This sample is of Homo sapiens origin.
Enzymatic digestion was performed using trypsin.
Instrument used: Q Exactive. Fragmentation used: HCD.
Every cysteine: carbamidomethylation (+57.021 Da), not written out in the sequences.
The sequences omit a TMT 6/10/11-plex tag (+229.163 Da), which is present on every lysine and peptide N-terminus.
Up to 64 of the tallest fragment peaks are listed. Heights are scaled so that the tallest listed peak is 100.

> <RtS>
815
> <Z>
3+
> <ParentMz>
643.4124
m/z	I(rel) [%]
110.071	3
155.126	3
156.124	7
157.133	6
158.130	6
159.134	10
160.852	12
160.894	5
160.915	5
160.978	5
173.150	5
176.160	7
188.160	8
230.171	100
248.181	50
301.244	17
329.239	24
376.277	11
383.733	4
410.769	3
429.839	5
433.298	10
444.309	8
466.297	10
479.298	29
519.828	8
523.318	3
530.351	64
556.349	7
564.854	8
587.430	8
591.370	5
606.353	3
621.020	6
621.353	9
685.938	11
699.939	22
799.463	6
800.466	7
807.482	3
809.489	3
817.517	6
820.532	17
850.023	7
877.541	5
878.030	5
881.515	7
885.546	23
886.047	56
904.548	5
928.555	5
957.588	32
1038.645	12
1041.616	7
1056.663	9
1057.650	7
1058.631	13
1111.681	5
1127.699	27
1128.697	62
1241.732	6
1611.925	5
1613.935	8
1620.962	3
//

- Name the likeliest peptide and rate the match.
  KTESHKPGK (prob. 0.99)

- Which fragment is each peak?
  110.071 -> H immonium; 230.171 -> tag ion; 376.277 -> y1; 433.298 -> y2; 444.309 -> y4 2+; 530.351 -> y3; 556.349 -> y6 2+; 587.430 -> b1; 699.939 -> b6 2+; 817.517 -> b3; 904.548 -> b4; 1041.616 -> b5; 1111.681 -> y6

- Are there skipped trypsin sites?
  1, C-terminal to K1.

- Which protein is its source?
  Histone H2A type 2-B (H2AC21, Q8IUE6), residues 120 to 128.

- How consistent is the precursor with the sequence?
  A theoretical m/z of 643.4082 puts the error at +6.6 ppm.